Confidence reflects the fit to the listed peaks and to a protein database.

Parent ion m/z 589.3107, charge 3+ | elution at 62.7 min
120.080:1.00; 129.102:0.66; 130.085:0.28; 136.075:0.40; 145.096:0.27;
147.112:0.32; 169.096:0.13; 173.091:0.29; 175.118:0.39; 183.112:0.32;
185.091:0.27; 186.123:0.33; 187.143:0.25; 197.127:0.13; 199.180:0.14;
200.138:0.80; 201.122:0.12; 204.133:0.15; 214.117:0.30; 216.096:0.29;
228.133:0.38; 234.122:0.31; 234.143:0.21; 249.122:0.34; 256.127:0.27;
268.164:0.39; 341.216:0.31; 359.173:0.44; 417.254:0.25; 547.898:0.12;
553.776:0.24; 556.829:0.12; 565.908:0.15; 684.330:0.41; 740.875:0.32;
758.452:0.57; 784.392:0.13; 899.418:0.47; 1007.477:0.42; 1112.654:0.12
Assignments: 120.08 [immonium F], 129.10 [y1-H2O], 1007.48 [y8], 684.33 [y11(2+)], 268.16 [b3-H2O], 740.88 [y12(2+)], 147.11 [y1], 341.22 [internal-LLN], 173.09 [b2], 130.09 [y1-NH3], 145.10 [a2], 553.78 [y9(2+)], 234.14 [y2]
Interpretation: ATLLNFVC(cam)DKEIQSK
Match confidence: confident, 99%
Modifications: carbamidomethylation on C8 | Formula: C77H128N20O25S | Precursor error: +1.3 ppm | Share of listed intensity explained: 40% | Bonds covered: 7 of 14 | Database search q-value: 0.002 | From protein: Mannose 6-phosphate receptor-like protein 1 (MRL1, Q06815) | Position in protein: 190-204 | Species: Saccharomyces cerevisiae

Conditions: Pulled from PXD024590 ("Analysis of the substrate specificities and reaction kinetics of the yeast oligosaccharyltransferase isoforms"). Sample origin: Saccharomyces cerevisiae. The sample: strain: BY4742 derivative; material: purified oligosaccharyltransferase complex; genotype: OST3 complex only (ost6 deletion, OST3 overexpression, OST4-1D4 tag); extract: tryptic peptides, EndoH deglycosylated. The digestion used trypsin. MS/MS on Q Exactive, fragmentation by HCD.